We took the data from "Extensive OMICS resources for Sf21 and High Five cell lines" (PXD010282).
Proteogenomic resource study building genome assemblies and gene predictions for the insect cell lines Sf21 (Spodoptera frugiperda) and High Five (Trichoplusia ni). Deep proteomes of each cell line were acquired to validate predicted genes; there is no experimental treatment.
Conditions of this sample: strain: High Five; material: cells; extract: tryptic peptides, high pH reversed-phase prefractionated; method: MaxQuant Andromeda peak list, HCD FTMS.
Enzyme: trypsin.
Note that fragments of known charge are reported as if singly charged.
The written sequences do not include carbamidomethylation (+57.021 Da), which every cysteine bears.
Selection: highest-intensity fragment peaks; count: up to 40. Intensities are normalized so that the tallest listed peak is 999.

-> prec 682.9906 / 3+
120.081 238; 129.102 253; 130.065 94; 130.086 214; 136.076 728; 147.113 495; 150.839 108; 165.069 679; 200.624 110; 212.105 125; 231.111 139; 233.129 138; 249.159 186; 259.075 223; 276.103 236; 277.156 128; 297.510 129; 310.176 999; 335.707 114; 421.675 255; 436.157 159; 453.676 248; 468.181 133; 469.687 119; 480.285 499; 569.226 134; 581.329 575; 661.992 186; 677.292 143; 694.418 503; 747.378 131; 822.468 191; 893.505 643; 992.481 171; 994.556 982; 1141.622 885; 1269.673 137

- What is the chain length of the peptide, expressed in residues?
  17 amino acid residues.

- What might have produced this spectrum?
  * M(ox)QYDSHQFTAQITGIYK (99%)

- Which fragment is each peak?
  120.081: immonium F, 129.102: y1-H2O, 130.086: y1-NH3, 136.076: immonium Y, 147.113: y1, 249.159: internal IY-CO, 259.075: b2-NH3, 276.103: b2, 277.156: internal IY, 310.176: y2, 453.676: b7 2+, 468.181: internal DSHQ, 480.285: y4, 569.226: b9-NH3 2+, 581.329: y5, 677.292: b11 2+, 694.418: y6, 747.378: y13 2+, 822.468: y7, 893.505: y8, 994.556: y9, 1141.622: y10, 1269.673: y11

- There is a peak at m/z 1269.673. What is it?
  The peak at m/z 1269.673 belongs to y11, i.e. the last 11 residues (QFTAQITGIYK), charge 1+.

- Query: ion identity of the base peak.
  You are looking at y2 at m/z 310.176, which corresponds to the last 2 residues (YK), charge 1+.